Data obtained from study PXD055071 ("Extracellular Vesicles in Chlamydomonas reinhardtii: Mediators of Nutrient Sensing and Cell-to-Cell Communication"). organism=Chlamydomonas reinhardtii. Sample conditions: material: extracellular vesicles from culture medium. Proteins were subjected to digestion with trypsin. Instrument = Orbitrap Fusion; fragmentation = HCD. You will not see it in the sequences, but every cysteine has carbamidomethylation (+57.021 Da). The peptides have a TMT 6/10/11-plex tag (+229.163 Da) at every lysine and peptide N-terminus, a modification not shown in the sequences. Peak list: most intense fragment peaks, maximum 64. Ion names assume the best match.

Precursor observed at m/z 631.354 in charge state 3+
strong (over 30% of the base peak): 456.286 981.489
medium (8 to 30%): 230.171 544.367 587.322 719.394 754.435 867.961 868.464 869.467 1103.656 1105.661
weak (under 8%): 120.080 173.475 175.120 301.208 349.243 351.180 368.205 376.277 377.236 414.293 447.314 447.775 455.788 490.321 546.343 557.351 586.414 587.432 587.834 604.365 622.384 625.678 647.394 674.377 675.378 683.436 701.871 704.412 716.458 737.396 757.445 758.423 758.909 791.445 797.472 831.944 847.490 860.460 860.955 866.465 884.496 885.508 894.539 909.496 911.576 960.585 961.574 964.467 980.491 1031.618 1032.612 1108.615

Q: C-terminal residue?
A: K (lysine).

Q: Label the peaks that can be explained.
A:
376.277: y1
447.314: y2
544.367: y3
911.576: y6
456.286: y6^2+
701.871: y10^2+
758.423: y11^2+
377.236: b1
490.321: b2
604.365: b3
719.394: b4
866.465: b5
981.489: b6
683.436: y4-17
894.539: y6-17
447.775: y6-17^2+
964.467: b6-17
349.243: a1
625.678: precursor-17^3+
368.205: internal-PNR
120.080: imm. F
230.171: whole tag

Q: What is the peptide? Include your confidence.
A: FINDFDPNRPAK
Assignment confidence: 0.99
Alternatives: -

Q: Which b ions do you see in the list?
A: b1, b2, b3, b4, b5 and b6.

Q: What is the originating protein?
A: Pherophorin domain-containing protein (CHLRE_06g272250v5, A0A2K3DNE7), residues 517 to 528.

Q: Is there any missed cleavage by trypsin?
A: Missed cleavages: none.